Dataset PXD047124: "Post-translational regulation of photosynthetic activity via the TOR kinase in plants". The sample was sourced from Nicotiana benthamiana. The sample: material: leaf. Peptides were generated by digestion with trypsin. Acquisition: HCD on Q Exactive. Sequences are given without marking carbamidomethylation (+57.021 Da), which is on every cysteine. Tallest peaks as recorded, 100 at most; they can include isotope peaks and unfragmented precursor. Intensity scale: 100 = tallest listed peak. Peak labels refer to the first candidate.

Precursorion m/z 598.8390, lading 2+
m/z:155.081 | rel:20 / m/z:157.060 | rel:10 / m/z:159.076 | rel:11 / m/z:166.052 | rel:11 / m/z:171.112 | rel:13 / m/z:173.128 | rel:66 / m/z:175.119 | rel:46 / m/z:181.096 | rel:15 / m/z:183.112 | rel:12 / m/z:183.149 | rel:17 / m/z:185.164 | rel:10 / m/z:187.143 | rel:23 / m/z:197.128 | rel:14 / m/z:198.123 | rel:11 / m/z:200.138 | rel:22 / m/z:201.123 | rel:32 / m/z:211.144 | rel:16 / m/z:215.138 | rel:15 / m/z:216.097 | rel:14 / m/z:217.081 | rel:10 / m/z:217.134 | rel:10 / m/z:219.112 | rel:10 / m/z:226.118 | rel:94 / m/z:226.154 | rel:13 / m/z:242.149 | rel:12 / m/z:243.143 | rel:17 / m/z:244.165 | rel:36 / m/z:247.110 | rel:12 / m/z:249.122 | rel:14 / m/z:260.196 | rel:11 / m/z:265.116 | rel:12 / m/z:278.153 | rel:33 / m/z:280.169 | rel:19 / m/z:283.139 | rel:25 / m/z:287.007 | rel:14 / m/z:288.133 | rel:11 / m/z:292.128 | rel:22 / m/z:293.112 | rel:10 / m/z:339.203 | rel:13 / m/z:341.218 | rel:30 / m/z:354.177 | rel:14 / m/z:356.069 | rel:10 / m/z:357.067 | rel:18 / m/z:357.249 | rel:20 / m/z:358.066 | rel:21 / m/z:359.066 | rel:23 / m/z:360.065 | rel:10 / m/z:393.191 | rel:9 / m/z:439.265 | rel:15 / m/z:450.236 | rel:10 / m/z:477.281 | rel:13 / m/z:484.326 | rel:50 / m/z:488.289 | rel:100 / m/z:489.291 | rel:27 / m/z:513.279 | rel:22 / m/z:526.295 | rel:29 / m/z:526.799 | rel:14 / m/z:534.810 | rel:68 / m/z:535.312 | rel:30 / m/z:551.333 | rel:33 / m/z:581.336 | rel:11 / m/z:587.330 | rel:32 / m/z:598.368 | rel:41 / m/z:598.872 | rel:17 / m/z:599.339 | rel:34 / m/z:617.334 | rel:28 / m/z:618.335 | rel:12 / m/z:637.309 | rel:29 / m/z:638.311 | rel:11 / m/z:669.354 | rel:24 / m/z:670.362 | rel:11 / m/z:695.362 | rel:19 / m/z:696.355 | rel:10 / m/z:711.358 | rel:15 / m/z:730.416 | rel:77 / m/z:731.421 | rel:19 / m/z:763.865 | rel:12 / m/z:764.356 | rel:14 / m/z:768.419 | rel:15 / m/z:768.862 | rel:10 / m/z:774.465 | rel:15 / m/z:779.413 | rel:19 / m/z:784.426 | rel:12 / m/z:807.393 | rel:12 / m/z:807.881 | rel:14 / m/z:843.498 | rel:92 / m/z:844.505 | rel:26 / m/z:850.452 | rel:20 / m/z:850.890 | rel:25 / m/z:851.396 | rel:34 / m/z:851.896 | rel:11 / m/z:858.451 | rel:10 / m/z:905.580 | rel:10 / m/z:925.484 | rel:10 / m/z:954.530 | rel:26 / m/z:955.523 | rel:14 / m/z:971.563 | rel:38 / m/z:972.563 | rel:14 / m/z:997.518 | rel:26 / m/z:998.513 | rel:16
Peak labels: 488.29 -> y4; 226.12 -> b3; 843.50 -> y7; 730.42 -> y6; 534.81 -> y9++; 971.56 -> y8; 278.15 -> y2; 535.31 -> y9++ M+1; 526.30 -> y9-NH3++; 617.33 -> y5; 489.29 -> y4 M+1; 844.51 -> y7 M+1; 954.53 -> y8-NH3; 283.14 -> internal-GPQ; 731.42 -> y6 M+1; 354.18 -> b4; 972.56 -> y8 M+1; 526.80 -> y9-NH3++ M+1; 339.20 -> internal-PQL; 477.28 -> y8-H2O++; 618.34 -> y5 M+1; 198.12 -> a3; 450.24 -> b5-NH3
Assignment: AGPQLLEPIMK
Reliability: high
PTMs: none
Theoretical neutral mass: 1195.6635 Da
Precursor error: -0.0 ppm
Intensity explained: 37%
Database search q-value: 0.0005
Measured neutral mass: 1195.663 Da
Order not fixed by the main ion series: A1-G2, P8-I9, M10-K11